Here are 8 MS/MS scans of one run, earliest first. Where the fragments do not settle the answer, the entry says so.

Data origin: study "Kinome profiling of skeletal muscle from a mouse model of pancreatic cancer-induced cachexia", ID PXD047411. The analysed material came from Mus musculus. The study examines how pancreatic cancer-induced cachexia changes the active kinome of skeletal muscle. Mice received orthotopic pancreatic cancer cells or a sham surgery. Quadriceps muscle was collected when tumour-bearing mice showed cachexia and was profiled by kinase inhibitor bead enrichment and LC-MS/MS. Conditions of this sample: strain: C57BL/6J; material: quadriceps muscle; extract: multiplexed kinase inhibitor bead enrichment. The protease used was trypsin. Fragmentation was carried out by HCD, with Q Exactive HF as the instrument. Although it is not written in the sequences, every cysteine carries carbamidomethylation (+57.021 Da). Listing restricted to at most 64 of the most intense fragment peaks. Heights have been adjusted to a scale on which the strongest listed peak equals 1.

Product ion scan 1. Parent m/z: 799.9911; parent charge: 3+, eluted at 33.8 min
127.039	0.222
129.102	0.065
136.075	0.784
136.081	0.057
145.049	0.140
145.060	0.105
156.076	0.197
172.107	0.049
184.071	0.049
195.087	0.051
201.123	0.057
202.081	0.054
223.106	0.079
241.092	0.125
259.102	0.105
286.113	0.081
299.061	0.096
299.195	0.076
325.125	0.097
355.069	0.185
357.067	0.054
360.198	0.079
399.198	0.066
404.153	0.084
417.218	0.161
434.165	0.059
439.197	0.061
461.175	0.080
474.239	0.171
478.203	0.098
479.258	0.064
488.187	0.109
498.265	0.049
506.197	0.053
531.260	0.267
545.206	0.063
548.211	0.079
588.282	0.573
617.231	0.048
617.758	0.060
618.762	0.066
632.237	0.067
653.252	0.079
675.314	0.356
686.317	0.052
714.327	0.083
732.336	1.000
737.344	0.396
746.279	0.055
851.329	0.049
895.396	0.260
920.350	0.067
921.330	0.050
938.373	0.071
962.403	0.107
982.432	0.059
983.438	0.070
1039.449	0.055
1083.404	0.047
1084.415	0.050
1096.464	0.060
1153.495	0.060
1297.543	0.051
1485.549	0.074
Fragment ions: 360.198: y4, 417.218: y5, 474.239: y6, 531.260: y7, 588.282: y8, 675.314: y9, 732.336: y10, 895.396: y11, 982.432: y12, 1039.449: y13, 1096.464: y14, 1153.495: y15, 1297.543: y17, 286.113: b5, 506.197: b7, 851.329: b12, 172.107: y1-NH3, 714.327: y10-H2O, 439.197: y11-H2O 2+, 325.125: b6-H2O, 488.187: b7-H2O, 545.206: b8-H2O, 632.237: b9-H2O, 746.279: b11-H2O, 920.350: b13-H2O, 1083.404: b14-H2O, 1485.549: b20-H2O, 478.203: a7, 145.060: internal GS, 184.071: internal GSG-H2O, 202.081: internal GSG, 259.102: internal GSGG, 136.075: imm. Y, 983.438: y12 M+1, 1084.415: b14-H2O M+1
Peptide: GGGGGGYGSGGSSYGSGGGSYGSGGGGGGGR[Methyl]
Est. probability: 85%
Also possible: none of these (confidence 15%)

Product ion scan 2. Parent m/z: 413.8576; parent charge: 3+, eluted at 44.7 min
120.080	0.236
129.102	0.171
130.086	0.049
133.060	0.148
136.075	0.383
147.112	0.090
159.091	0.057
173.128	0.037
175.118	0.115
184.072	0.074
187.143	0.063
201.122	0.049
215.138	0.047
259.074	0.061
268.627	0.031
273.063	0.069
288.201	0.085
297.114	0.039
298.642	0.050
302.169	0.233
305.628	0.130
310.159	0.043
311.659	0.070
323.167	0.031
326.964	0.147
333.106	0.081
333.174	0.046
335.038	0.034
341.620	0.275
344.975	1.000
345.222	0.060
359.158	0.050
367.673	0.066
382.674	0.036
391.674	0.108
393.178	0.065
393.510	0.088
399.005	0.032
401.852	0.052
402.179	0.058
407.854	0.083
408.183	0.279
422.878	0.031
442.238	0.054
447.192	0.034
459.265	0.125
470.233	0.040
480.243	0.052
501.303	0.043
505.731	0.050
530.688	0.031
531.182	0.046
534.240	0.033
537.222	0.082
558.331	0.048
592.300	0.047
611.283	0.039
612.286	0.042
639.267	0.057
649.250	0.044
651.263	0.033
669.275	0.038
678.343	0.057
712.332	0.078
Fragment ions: 175.118: y1, 288.201: y2, 345.222: y3, 459.265: y4, 558.331: y5, 391.674: y7 2+, 505.731: y9 2+, 442.238: y4-NH3, 382.674: y7-H2O 2+, 447.192: y8-H2O 2+, 407.854: parent-H2O 3+, 408.183: parent-NH3 3+
Peptide: QTVEADVNGLR plus a calcium ion in place of two protons (+37.947 Da), site not determined
Est. probability: 75%
Also possible: none of these (confidence 25%)

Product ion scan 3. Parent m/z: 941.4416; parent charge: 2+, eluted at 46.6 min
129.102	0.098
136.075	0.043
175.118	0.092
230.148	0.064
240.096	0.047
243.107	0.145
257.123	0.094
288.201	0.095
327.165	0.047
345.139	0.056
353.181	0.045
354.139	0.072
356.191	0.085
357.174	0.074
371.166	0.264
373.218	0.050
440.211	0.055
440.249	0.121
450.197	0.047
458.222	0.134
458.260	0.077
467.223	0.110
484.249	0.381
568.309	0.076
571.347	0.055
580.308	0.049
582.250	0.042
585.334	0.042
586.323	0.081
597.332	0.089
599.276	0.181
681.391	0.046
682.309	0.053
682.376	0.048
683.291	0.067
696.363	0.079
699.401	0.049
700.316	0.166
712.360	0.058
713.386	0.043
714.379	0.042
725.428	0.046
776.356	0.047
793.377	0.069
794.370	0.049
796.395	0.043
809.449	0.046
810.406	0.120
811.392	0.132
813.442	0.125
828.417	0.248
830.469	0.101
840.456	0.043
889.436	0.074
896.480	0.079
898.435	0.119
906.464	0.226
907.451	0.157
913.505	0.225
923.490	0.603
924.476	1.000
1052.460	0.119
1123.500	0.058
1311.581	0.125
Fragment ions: 1052.460: y11, 1123.500: y12, 1311.581: y14, 458.222: b4, 129.102: y1-H2O, 440.211: b4-H2O
Peptide: LSEQISTAGTEASGTGNMK
Est. probability: 60%
Also possible: none of these (confidence 40%)

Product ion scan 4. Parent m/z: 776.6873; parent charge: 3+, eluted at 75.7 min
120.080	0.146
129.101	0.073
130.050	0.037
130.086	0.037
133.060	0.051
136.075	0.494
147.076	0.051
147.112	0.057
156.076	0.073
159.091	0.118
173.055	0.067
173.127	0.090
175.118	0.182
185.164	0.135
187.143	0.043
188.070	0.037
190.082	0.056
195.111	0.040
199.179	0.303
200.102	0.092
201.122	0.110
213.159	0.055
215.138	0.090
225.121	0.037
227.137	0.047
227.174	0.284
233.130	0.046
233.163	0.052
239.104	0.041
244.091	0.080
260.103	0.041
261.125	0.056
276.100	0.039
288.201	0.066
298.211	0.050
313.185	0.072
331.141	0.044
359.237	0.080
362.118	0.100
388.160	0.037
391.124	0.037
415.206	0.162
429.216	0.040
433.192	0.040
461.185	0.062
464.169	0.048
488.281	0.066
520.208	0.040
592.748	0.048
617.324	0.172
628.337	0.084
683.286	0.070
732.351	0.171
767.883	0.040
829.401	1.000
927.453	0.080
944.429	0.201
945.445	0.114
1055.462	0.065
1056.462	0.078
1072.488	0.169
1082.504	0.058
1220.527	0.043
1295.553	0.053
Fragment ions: 175.118: y1, 288.201: y2, 359.237: y3, 488.281: y4, 617.324: y5, 732.351: y6, 829.401: y7, 415.206: y7 2+, 944.429: y8, 1072.488: y9, 227.174: b2, 298.211: b3, 1055.462: y9-NH3, 683.286: y11-NH3 2+, 927.453: b9-H2O, 199.179: a2, 200.102: internal AQ, 244.091: internal QD, 260.103: internal QM, 276.100: internal M[Oxidation]Q, 313.185: internal LAQ, 331.141: internal AQM, 391.124: internal M[Oxidation]QD, 136.075: imm. Y, 1056.462: y9-NH3 M+1
Peptide: ILAQMTGTEYM[Oxidation]QDPDEEALR at M+1
Est. probability: 85%
Also possible: ILAQM[Oxidation]TGTEYMQDPDEEALR at M+1 (confidence 10%)

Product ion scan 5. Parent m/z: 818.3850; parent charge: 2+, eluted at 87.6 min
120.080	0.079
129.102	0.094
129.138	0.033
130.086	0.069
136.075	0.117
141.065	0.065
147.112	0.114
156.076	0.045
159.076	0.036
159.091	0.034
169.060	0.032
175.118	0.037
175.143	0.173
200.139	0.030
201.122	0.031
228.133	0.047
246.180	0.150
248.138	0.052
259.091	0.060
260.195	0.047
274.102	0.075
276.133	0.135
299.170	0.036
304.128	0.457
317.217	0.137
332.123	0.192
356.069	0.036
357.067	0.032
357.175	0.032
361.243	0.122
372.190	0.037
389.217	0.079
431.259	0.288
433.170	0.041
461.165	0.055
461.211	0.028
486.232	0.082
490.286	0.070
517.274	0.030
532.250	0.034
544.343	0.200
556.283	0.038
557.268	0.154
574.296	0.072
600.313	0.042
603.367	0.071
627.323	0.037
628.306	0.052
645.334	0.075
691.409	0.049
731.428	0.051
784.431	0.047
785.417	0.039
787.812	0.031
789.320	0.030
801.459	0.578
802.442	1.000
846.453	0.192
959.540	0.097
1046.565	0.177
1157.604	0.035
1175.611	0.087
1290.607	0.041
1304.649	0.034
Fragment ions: 147.112: y1, 260.195: y2, 361.243: y3, 490.286: y4, 603.367: y5, 731.428: y6, 846.453: y7, 959.540: y8, 1046.565: y9, 1175.611: y10, 1304.649: y11, 169.060: b2, 332.123: b3, 461.165: b4, 129.102: y1-H2O, 130.086: y1-NH3, 1157.604: y10-H2O, 141.065: a2, 304.128: a3, 433.170: a4, 357.175: internal LDQ, 136.075: imm. Y
Peptide: N[Ammonia-loss]AYEESLDQLETLK
Est. probability: 70%
Also possible: none of these (confidence 30%)

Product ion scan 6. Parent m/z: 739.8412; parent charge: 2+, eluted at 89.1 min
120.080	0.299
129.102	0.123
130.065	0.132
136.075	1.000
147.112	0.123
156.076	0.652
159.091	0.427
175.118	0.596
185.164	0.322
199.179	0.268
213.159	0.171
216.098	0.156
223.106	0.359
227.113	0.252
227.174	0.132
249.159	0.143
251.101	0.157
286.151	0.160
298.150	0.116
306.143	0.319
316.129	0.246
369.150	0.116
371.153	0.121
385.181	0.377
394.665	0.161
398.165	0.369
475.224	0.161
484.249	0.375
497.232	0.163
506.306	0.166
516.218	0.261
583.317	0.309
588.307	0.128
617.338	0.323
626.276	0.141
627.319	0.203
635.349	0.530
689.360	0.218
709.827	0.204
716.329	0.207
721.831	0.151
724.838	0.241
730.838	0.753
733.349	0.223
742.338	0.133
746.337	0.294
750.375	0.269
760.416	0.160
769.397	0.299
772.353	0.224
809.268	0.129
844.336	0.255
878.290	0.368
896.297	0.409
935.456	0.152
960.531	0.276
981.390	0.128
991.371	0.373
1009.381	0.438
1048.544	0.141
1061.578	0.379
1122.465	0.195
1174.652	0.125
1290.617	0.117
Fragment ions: 175.118: y1, 506.306: y4, 635.349: y5, 750.375: y6, 227.174: b2, 844.336: b7, 617.338: y5-H2O, 733.349: y6-NH3, 199.179: a2, 730.838: parent-H2O 2+, 120.080: imm. F, 136.075: imm. Y
Peptide: LLSYVDDEAFIR plus a calcium ion in place of two protons (+37.947 Da), site not determined
Est. probability: 40%
Also possible: none of these (confidence 60%)

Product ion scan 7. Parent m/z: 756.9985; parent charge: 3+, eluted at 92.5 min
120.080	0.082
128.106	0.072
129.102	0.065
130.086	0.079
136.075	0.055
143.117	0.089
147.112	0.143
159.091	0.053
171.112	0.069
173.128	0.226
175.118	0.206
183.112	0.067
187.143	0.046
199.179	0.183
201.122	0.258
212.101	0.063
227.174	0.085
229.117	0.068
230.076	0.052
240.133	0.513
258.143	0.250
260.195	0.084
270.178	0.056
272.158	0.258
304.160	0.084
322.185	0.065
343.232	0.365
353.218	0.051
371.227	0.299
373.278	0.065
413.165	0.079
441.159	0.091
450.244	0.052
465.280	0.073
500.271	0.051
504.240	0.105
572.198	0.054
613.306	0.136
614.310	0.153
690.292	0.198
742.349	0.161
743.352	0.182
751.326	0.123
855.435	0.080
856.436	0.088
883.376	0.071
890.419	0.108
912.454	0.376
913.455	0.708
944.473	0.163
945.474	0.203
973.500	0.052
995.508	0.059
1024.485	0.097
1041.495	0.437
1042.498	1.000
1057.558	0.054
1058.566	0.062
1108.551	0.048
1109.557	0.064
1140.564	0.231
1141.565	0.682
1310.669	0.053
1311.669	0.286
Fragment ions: 175.118: y1, 304.160: y2, 504.240: y4, 890.419: y8, 230.076: b2, 751.326: parent-NH3 3+
Peptide: NDLQLQVQSEADSLADAEER with a calcium ion in place of two protons (+37.947 Da); the site is not settled
Est. probability: 40%
Also possible: none of these (confidence 60%)

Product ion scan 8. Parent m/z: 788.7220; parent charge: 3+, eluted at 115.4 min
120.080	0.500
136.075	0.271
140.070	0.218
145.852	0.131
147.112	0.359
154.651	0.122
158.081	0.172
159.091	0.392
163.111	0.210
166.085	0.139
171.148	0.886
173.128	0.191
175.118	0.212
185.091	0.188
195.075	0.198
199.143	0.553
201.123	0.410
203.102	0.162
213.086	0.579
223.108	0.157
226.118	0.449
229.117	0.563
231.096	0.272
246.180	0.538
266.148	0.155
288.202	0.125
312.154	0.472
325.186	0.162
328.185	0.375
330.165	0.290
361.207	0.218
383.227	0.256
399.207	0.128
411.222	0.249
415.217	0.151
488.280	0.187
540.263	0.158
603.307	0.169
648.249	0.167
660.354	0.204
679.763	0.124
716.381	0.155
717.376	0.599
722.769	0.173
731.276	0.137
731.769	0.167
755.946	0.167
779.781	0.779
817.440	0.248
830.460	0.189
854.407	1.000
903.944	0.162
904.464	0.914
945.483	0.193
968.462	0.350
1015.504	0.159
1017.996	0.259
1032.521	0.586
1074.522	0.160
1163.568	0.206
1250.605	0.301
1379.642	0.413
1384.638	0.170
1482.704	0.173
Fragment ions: 147.112: y1, 246.180: y2, 361.207: y3, 660.354: y6, 717.376: y7, 830.460: y8, 945.483: y9, 1482.704: y13, 854.407: y15 2+, 903.944: y16 2+, 968.462: y17 2+, 1017.996: y18 2+, 231.096: b2, 330.165: b3, 213.086: b2-H2O, 312.154: b3-H2O, 411.222: b4-H2O, 540.263: b5-H2O, 203.102: a2, 325.186: internal VPQ, 328.185: internal VVE, 159.091: imm. W
Peptide: ETVVEVPQVTWEDIGGLEDVK, carrying a sodium ion in place of a proton (+21.982 Da) at an undetermined site
Est. probability: 90%
Also possible: none found